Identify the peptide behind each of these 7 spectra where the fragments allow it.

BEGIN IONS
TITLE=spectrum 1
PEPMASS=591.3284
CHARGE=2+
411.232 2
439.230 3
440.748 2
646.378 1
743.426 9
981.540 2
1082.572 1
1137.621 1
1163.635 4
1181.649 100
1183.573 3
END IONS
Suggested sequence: VTTHPLAK[Lactyl]DK
Posterior probability: 35%
Next best: n/a
Fragment ions:
parent: 1181.649
y6: 743.426
b4: 439.230
y8: 981.540
a4: 411.232
y7^2: 440.748
y9: 1082.572
y5: 646.378

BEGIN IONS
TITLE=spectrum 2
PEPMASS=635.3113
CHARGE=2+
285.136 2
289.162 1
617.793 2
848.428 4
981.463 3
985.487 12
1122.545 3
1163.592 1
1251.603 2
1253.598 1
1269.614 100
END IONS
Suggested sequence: FHHK[hydroxyisobutyryl]MVDNR
Posterior probability: 70%
Next best: n/a
Fragment ions:
parent: 1269.614
y7: 985.487
y6: 848.428
b7: 981.463
y8: 1122.545
b2: 285.136
y2: 289.162

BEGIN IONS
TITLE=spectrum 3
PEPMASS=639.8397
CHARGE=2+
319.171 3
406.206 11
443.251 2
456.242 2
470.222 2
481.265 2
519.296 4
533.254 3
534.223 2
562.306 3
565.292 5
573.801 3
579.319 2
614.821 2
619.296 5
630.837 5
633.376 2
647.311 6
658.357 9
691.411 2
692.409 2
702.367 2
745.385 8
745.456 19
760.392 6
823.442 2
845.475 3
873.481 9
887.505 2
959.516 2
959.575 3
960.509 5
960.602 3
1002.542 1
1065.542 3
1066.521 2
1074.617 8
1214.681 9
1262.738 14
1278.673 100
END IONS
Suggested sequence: GM[Oxidation]DK[hydroxyisobutyryl]ILLSSGR
Posterior probability: 85%
Next best: n/a
Precursor mass error: -0.1 ppm
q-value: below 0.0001
Order not shown by the fragments: G1-M2, D3-K4, S9-R11
Fragment ions:
parent: 1278.673
y7: 745.456
y4: 406.206
b7: 873.481
y9: 1074.617
b6: 760.392
b5: 647.311
parent-18^2: 630.837
b8: 960.509
y5: 519.296
y3: 319.171
b4: 534.223
b4-64: 470.222
internal-DK[hydroxyisobutyryl]I: 443.251

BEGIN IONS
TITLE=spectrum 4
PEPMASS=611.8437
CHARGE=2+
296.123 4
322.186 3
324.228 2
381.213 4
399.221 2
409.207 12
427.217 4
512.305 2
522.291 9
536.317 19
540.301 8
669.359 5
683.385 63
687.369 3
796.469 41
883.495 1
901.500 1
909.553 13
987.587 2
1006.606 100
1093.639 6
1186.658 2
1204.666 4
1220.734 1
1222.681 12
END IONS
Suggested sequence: ESPLLFK[hydroxyisobutyryl]FR
Posterior probability: 90%
Next best: n/a
Precursor mass error: -2.4 ppm
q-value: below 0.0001
Order not shown by the fragments: F8-R9
Fragment ions:
y7: 1006.606
y4: 683.385
y5: 796.469
y3: 536.317
y6: 909.553
parent: 1222.681
b4-18: 409.207
b5-18: 522.291
b5: 540.301
y8: 1093.639
b6-18: 669.359
b3-18: 296.123
b4: 427.217
y2: 322.186
b6: 687.369
internal-PLL: 324.228
a5: 512.305
a4: 399.221
b7: 901.500
b7-18: 883.495

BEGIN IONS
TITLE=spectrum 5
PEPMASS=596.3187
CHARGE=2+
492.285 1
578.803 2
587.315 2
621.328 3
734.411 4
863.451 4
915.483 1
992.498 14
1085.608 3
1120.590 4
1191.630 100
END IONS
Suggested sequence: AKEELEK[hydroxyisobutyryl]MK
Posterior probability: 80%
Next best: n/a
Fragment ions:
parent: 1191.630
y7: 992.498
y6: 863.451
y5: 734.411
y8: 1120.590
y4: 621.328
parent-18^2: 587.315
y3: 492.285

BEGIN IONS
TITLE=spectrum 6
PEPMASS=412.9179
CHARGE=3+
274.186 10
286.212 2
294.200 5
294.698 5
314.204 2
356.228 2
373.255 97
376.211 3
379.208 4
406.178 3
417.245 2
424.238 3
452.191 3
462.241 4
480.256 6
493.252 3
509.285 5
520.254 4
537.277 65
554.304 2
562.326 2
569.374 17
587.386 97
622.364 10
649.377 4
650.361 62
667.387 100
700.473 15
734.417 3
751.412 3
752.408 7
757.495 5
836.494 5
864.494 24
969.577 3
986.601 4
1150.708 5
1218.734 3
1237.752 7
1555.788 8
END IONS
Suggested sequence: IHQTGLK[hydroxyisobutyryl]VVR
Posterior probability: 90%
Next best: n/a
Precursor mass error: -2.5 ppm
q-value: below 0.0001
Order not shown by the fragments: V9-R10
Fragment ions:
y4: 587.386
y3: 373.255
b5: 537.277
b6: 650.361
b7: 864.494
y4-18: 569.374
y5: 700.473
y2: 274.186
a6: 622.364
b4: 480.256
a7: 836.494
a5: 509.285
y6: 757.495
y4^2: 294.200
y8: 986.601
b3: 379.208
b5-17: 520.254
b4-18: 462.241
b7-17^2: 424.238
y8-17: 969.577
y9^2: 562.326
y3-17: 356.228

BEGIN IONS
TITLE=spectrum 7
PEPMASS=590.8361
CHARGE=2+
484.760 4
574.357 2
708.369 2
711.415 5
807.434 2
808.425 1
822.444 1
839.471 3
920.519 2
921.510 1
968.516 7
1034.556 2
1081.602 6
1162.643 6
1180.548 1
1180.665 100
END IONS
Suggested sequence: VLEQHK[Lactyl]LNK
Posterior probability: 90%
Next best: n/a
Precursor mass error: -3.0 ppm
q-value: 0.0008
Order not shown by the fragments: none
Fragment ions:
parent: 1180.665
y7: 968.516
y8: 1081.602
y5: 711.415
y7^2: 484.760
y6: 839.471
b7: 920.519
y4: 574.357
b8: 1034.556
b6: 807.434
y6-17: 822.444

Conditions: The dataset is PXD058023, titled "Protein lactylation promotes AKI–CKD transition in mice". Source organism: Mus musculus. For digestion, trypsin was used. Note that the instrument was timsTOF Pro. Peaks come from MaxQuant's processed lists, in which most multiply charged fragments are given as 1+.